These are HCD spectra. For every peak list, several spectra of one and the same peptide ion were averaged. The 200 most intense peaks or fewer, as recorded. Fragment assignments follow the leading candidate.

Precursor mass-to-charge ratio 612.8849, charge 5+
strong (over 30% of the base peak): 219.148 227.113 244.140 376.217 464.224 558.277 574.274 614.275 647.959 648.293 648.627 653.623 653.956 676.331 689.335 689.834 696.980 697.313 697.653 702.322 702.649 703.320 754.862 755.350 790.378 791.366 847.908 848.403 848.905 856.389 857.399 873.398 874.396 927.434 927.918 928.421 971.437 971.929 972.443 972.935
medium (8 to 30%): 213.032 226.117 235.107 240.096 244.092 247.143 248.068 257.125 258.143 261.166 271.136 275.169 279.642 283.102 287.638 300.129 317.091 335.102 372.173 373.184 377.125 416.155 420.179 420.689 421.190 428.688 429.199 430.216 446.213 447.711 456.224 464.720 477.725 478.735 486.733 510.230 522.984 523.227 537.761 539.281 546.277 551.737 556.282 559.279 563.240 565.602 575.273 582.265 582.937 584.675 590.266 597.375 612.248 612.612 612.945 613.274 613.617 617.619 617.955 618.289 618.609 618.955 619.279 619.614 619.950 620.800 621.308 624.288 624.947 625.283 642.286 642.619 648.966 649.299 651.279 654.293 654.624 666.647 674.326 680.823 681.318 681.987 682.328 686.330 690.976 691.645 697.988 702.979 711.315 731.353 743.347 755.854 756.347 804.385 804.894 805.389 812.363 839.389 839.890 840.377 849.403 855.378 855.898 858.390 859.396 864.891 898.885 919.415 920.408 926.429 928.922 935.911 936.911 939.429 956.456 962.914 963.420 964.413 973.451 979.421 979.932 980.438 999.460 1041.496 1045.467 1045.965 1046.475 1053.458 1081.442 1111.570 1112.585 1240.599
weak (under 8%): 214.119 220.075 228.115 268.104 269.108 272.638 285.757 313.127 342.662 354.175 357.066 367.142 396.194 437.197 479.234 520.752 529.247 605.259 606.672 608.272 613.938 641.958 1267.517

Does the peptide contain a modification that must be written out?
Modified: yes (carbamidomethylation on C11 and oxidation on M14).

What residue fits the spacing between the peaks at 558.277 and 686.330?
The observed gap, 128.053, agrees with the residue mass of glutamine (Q), 128.059.

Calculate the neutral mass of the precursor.
(m/z − 1.00728) × 5 = 3059.388 Da.

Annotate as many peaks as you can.
226.117 y5(3+), 227.113 b2-NH3, 228.115 b2-NH3 isotope, 244.140 b2, 258.143 y2-NH3, 271.136 int(GNV), 275.169 y2, 279.642 b4(2+), 300.129 int(QGN), 317.091 int(SC(cam)S-H2O), 335.102 int(SC(cam)S), 372.173 b6(2+), 376.217 y3, 420.689 b7-NH3(2+), 429.199 b7(2+), 430.216 b3, 464.224 y7(2+), 464.720 y7(2+) isotope, 478.735 b8(2+), 479.234 b8(2+) isotope, 520.752 y8(2+), 539.281 y4, 556.282 y9(2+), 558.277 b4, 559.279 b4 isotope, 620.800 y10(2+), 621.308 y10(2+) isotope, 624.288 y15(3+), 676.331 y5, 680.823 y11-NH3(2+), 681.318 y11-NH3(2+) isotope, 686.330 b5, 689.335 y11(2+), 689.834 y11(2+) isotope, 702.322 y17(3+), 702.649 y17(3+) isotope, 702.979 y17(3+) 2nd isotope, 703.320 y17(3+) 3rd isotope, 743.347 b6, 790.378 y6, 812.363 y13(2+), 839.389 b7-H2O, 840.377 b7-NH3, 855.898 y14(2+), 857.399 b7, 858.390 b7 isotope, 859.396 b7 2nd isotope, 927.434 y7, 935.911 y15(2+), 939.429 b8-NH3, 956.456 b8, 979.421 y16(2+), 979.932 y16(2+) isotope, 980.438 y16(2+) 2nd isotope, 1111.570 y9, 1112.585 y9 isotope, 1240.599 y10

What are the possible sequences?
{"SRWQQGNVFSC(cam)SVM(ox)HEALHNHYTQK": "85%", "SRW(ox)QQGNVFSC(cam)SVMHEALHNHYTQK": "5%", "SRWQQGNVFSC(cam)SVMH(ox)EALHNHYTQK": "5%"}
Localization is not certain.